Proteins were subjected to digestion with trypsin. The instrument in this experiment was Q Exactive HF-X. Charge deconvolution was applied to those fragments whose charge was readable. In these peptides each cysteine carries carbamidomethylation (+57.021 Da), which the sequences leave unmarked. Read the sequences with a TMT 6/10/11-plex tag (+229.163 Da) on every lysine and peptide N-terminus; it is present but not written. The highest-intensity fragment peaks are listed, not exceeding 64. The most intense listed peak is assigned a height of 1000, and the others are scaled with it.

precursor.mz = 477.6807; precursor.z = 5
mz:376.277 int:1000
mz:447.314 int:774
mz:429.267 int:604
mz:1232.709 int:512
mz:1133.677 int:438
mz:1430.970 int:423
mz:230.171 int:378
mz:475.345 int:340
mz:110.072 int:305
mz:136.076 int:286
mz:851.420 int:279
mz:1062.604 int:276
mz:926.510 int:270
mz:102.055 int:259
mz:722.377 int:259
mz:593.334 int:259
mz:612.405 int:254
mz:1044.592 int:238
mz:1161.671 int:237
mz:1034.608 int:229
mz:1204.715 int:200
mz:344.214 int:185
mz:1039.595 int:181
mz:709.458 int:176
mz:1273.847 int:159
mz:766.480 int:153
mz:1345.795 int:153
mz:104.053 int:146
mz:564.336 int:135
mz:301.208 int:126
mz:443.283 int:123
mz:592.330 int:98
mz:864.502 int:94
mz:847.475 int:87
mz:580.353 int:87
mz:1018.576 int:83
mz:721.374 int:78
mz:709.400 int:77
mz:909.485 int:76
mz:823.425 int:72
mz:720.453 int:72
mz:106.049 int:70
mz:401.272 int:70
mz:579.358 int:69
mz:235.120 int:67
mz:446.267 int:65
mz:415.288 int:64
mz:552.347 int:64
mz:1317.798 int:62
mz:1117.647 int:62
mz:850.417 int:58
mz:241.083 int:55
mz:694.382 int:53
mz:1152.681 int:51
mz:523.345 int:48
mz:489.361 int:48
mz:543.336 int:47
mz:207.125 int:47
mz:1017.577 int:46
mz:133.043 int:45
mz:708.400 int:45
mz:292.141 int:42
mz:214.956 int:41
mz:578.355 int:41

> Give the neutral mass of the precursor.
That works out to 2383.367 Da: (m/z − 1.00728) × 5.

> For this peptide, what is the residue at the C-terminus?
It is lysine (K).

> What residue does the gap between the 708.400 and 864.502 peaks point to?
Gap of 156.102 observed, consistent with residue mass 156.101 for arginine (R).

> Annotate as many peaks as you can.
110.072 H immonium; 133.043 C(cam) immonium; 207.125 PH-CO internal; 230.171 intact tag; 235.120 PH internal; 292.141 GPH internal; 344.214 b1; 376.277 y1; 415.288 a2; 443.283 b2; 475.345 y2; 552.347 a3; 612.405 y3; 708.400 b4; 709.458 y4; 766.480 y5; 847.475 b5-NH3; 864.502 b5; 909.485 y6-NH3; 926.510 y6; 1034.608 a7; 1039.595 y7; 1044.592 b7-H2O; 1062.604 b7; 1133.677 a8; 1152.681 y8; 1161.671 b8; 1204.715 a9; 1232.709 b9; 1317.798 a10; 1345.795 b10

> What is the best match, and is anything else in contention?
NVHQRPTVALLCGPHVK, 0.99

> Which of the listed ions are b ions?
b1, b2, b4, b5, b7, b8, b9 and b10.

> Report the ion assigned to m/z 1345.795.
m/z 1345.795 is assigned as b10, that is, the first 10 residues (NVHQRPTVAL), charge 1+.